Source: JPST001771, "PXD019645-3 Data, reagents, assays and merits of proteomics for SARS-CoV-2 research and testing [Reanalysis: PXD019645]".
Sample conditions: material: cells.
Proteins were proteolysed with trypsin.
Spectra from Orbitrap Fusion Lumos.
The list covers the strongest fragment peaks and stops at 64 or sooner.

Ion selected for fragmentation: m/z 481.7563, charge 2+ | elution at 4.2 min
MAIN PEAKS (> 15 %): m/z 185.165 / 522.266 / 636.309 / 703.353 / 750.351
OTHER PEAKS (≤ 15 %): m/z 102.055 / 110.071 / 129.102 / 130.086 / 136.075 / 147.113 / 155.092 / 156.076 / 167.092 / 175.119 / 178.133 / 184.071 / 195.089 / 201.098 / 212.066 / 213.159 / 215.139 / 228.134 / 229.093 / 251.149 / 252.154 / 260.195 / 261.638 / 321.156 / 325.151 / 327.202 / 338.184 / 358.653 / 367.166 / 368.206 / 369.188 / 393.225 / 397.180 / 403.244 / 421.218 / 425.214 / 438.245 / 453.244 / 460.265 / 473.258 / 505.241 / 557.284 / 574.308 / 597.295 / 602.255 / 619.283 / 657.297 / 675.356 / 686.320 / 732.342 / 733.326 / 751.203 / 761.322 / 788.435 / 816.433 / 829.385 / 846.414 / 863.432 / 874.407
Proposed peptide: VINNPSYR
Match probability: 99%
Calculated mass: 961.4981 Da
Error: -0.1 ppm
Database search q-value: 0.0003
Neutral mass: 961.498 Da
Order taken from the database: none
Fragment annotation:
y1: 175.12
y2: 338.18
y3: 425.21
y4: 522.27
y4++: 261.64
y5: 636.31
y6: 750.35
y7: 863.43
b2: 213.16
b3: 327.20
y2-NH3: 321.16
y4-NH3: 505.24
y5-NH3: 619.28
y6-H2O: 732.34
y6-NH3: 733.33
y6-NH3++: 367.17
y7-NH3: 846.41
a2: 185.17
int NN-CO: 201.10
int IN: 228.13
int NN: 229.09
imm Y: 136.08